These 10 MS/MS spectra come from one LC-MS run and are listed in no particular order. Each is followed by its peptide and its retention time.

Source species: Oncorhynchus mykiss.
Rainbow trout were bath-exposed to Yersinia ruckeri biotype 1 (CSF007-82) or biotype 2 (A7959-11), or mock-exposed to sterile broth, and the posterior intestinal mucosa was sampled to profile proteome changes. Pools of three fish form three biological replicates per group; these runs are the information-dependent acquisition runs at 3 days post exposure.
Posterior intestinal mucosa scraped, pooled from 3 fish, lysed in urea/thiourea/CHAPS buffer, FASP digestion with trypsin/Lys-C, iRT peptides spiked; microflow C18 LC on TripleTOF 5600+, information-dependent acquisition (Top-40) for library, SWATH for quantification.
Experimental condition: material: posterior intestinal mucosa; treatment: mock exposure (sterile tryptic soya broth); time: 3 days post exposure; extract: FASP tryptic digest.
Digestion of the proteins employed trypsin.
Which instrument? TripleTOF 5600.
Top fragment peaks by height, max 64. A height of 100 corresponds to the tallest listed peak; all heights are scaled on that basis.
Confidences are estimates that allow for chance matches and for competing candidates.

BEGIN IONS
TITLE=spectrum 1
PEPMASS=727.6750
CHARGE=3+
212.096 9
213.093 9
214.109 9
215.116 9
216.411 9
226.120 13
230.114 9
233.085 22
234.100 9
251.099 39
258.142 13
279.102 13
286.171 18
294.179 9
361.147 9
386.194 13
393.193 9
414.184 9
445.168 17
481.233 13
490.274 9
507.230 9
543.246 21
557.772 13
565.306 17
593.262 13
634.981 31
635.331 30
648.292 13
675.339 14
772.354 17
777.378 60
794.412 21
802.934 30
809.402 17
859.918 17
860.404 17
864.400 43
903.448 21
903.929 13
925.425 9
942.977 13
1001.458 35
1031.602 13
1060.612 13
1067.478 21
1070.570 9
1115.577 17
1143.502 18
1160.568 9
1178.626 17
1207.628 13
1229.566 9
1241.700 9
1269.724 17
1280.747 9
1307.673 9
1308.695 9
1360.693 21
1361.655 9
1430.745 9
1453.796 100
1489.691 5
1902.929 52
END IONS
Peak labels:
* 565.306 = y5
* 777.378 = y7 +PD
* 864.400 = y8 +S
* 1001.458 = y9 +H
* 557.772 = y10 2+ +I
* 1360.693 = y12 +FV
* 809.402 = y14 2+ +QE
* 859.918 = y15 2+ +T
* 903.448 = y16 2+ +S
* 1902.929 = y17 +P
* 634.981 = y17 3+
* 279.102 = b2 +YD
* 1067.478 = b9
* 942.977 = y17-H2O 2+
* 445.168 = b4-H2O
* 251.099 = a2
* 543.246 = int(PSTQE)
Interpretation: YDPSTQEFVIHSPDFEAAK (prob. 0.99)
RT: 58.8 min

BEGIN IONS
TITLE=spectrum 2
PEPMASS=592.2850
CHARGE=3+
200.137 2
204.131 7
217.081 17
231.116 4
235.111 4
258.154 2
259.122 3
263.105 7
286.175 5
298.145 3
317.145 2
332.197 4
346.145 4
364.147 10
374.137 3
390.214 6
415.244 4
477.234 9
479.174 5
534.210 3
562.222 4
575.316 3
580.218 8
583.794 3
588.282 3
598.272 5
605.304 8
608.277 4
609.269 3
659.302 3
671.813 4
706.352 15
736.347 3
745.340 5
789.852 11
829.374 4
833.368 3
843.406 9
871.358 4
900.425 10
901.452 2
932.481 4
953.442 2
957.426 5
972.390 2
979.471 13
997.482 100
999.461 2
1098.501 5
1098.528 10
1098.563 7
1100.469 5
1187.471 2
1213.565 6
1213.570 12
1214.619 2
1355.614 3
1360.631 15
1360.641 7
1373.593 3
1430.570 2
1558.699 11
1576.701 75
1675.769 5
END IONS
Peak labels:
* 204.131 = y2 +GK
* 390.214 = y3 +W
* 605.304 = y5 +QS
* 706.352 = y6 +T
* 843.406 = y7 +H
* 900.425 = y8 +G
* 997.482 = y9 +P
* 1098.528 = y10 +T
* 1213.565 = y11 +D
* 1360.631 = y12 +F
* 745.340 = y13 2+ +E
* 1576.701 = y14 +S
* 1675.769 = y15 +V
* 286.175 = b3 +VVS
* 588.282 = y5-NH3
* 979.471 = y9-H2O
* 598.272 = y11-H2O 2+
* 671.813 = y12-H2O 2+
* 1558.699 = y14-H2O
* 829.374 = y15-H2O 2+
* 659.302 = b6-H2O
* 217.081 = int(SE)
* 317.145 = int(TQS)
* 364.147 = int(SEF)
* 479.174 = int(SEFD)
* 608.277 = int(PGHTQS)
Interpretation: VVSEFDTPGHTQSWGK (prob. 0.99)
RT: 42.1 min

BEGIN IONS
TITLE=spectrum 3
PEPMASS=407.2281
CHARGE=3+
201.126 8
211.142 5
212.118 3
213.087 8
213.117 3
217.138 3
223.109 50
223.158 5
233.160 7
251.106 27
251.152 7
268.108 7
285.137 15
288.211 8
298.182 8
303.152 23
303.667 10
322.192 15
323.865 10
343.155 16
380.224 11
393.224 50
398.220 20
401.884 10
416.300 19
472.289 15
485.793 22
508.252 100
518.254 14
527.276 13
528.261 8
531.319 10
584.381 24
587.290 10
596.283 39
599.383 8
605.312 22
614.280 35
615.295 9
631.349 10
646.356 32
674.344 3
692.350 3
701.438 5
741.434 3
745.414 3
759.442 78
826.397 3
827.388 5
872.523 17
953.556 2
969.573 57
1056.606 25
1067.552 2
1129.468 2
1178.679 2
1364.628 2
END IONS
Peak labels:
* 416.300 = y3 +LRK
* 531.319 = y4 +D
* 646.356 = y5 +D
* 759.442 = y6 +L
* 380.224 = y6 2+
* 872.523 = y7 +I
* 969.573 = y8 +P
* 323.865 = y8 3+
* 1056.606 = y9 +S
* 251.106 = b2 +YS
* 741.434 = y6-H2O
* 223.109 = a2
Interpretation: YSPILDDLRK (prob. 0.99)
RT: 49.2 min

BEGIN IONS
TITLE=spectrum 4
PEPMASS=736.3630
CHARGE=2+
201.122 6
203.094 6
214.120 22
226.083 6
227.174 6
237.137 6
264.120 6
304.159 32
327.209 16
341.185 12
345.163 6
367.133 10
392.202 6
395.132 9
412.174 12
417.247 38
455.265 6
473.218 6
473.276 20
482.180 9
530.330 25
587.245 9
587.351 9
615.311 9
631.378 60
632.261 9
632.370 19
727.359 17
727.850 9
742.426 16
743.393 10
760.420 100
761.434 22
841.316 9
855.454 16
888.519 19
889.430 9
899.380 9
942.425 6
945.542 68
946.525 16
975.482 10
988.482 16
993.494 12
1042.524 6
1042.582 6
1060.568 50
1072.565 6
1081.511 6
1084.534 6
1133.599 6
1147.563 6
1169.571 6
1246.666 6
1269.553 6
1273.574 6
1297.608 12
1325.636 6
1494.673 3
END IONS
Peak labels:
* 304.159 = y2 +ER
* 417.247 = y3 +I
* 530.330 = y4 +I
* 631.378 = y5 +T
* 760.420 = y6 +E
* 888.519 = y7 +K
* 945.542 = y8 +G
* 473.276 = y8 2+
* 1060.568 = y9 +D
* 1246.666 = y10 +W
* 226.083 = b2 +[Gln->pyro-Glu]-QN
* 1297.608 = b11
* 743.393 = y6-NH3
* 615.311 = y10-NH3 2+
* 395.132 = b3-NH3
* 412.174 = b7-H2O 2+
* 727.359 = precursor-H2O 2+
* 727.850 = precursor-NH3 2+
Interpretation: [Gln->pyro-Glu]-QNWDGKETIIER (prob. 0.99)
RT: 47.9 min

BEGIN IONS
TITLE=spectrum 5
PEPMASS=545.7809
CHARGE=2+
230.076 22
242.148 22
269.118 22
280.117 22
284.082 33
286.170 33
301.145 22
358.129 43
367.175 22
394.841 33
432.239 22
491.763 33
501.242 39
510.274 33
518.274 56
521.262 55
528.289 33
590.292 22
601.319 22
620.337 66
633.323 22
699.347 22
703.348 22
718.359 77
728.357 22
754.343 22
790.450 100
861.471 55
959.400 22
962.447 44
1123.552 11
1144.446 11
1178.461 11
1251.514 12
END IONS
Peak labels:
* 521.262 = y5
* 620.337 = y6 +V
* 790.450 = y8 +GI
* 861.471 = y9 +A
* 230.076 = b2 +ND
* 358.129 = b4 +AG
* 284.082 = b3-NH3
* 242.148 = int(AGI)
Interpretation: NDAGIVSSTAR (prob. 0.99)
RT: 24.5 min

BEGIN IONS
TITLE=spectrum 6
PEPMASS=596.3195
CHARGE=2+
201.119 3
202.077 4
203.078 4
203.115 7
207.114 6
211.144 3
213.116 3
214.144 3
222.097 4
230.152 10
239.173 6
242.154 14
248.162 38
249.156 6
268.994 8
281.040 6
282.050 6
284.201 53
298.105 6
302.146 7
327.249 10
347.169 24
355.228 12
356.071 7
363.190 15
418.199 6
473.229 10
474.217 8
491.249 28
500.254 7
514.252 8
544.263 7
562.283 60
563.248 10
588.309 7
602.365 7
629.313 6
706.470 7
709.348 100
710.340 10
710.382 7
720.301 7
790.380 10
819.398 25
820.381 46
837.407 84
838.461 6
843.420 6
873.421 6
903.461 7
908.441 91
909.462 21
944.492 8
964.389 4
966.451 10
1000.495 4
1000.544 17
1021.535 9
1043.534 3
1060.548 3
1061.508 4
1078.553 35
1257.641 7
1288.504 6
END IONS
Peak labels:
* 248.162 = y2 +TK
* 363.190 = y3 +D
* 491.249 = y4 +Q
* 562.283 = y5 +A
* 709.348 = y6 +F
* 837.407 = y7 +Q
* 908.441 = y8 +A
* 1021.535 = y9 +L
* 1078.553 = y10 +G
* 284.201 = b3 +LGL
* 355.228 = b4 +A
* 944.492 = b9
* 230.152 = y2-H2O
* 473.229 = y4-H2O
* 474.217 = y4-NH3
* 544.263 = y5-H2O
* 819.398 = y7-H2O
* 820.381 = y7-NH3
* 1060.548 = y10-H2O
* 1061.508 = y10-NH3
* 347.169 = int(AQF)
Interpretation: LGLAQFAQDTK (prob. 0.99)
RT: 52.5 min

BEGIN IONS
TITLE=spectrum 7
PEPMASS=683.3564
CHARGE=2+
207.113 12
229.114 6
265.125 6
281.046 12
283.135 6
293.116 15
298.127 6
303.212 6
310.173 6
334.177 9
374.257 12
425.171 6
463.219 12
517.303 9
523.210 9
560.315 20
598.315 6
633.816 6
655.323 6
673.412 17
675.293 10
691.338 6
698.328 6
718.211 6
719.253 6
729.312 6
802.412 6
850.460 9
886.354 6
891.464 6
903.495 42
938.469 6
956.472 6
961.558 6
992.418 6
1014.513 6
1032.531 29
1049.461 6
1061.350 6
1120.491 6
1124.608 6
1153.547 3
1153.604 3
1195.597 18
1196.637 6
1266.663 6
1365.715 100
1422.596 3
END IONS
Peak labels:
* 303.212 = y2 +RK
* 374.257 = y3 +A
* 560.315 = y5 +AD
* 673.412 = y6 +L
* 903.495 = y8 +TE
* 1032.531 = y9 +E
* 1195.597 = y10 +Y
* 633.816 = y11 2+ +A
* 334.177 = b3 +VAY
* 463.219 = b4 +E
* 1014.513 = y9-H2O
* 675.293 = b6-H2O
Interpretation: VAYETELADARK (prob. 0.99)
RT: 36.2 min

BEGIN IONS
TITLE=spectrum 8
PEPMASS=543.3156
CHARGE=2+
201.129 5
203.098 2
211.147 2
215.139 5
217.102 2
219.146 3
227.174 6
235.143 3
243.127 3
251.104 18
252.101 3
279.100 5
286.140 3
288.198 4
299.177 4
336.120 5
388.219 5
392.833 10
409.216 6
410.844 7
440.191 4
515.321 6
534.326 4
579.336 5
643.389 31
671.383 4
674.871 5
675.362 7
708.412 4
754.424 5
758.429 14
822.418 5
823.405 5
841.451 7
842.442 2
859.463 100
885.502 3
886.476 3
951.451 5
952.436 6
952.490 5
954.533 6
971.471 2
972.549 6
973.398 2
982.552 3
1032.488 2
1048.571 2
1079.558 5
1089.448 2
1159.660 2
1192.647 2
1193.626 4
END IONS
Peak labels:
* 288.198 = y2 +LR
* 515.321 = y4 +NI
* 643.389 = y6 +GA
* 758.429 = y7 +D
* 859.463 = y8 +T
* 972.549 = y9 +I
* 227.174 = b2 +II
* 841.451 = y8-H2O
* 842.442 = y8-NH3
* 954.533 = y9-H2O
* 215.139 = int(IT)
Interpretation: IITDGANILR (prob. 0.99)
RT: 47.4 min

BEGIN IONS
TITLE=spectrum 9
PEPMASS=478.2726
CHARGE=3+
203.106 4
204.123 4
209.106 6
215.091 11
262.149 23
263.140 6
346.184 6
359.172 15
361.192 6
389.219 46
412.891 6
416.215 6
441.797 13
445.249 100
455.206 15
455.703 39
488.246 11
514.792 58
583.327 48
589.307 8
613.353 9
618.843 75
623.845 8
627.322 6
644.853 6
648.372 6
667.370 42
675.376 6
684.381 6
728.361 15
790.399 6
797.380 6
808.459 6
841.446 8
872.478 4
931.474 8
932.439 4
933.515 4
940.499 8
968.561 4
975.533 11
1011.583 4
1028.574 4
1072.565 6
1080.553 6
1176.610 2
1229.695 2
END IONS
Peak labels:
* 262.149 = y2 +SR
* 488.246 = y4 +PE
* 1028.574 = y9
* 514.792 = y9 2+
* 583.327 = y10 2+ +H
* 389.219 = y10 3+
* 618.843 = y11 2+ +A
* 667.370 = y12 2+ +P
* 445.249 = y12 3+
* 627.322 = y5-NH3
* 728.361 = y6-NH3
* 841.446 = y7-NH3
Interpretation: VPAHAVITRPESR (prob. 0.99)
RT: 22.9 min

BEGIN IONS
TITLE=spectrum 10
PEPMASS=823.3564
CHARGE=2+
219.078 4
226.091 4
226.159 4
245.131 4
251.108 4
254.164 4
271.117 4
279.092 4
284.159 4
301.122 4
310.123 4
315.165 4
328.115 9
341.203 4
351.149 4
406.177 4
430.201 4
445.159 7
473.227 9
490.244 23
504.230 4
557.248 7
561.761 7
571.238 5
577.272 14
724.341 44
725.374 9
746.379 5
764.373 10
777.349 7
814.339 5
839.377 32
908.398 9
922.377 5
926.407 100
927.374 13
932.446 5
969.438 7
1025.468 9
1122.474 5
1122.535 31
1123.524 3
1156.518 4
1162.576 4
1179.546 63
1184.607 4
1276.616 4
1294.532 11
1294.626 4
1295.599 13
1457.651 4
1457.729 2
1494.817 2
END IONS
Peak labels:
* 490.244 = y4
* 577.272 = y5 +S
* 724.341 = y6 +F
* 839.377 = y7 +D
* 926.407 = y8 +S
* 1025.468 = y9 +V
* 1122.535 = y10 +P
* 561.761 = y10 2+
* 1179.546 = y11 +G
* 1457.651 = y13 +YD
* 922.377 = b9
* 908.398 = y8-H2O
* 504.230 = y9-H2O 2+
* 814.339 = precursor-H2O 2+
* 219.078 = int(MS)
* 284.159 = int(PVS)
Interpretation: GMYDGPVSDFSPMSR (prob. 0.99)
RT: 59.1 min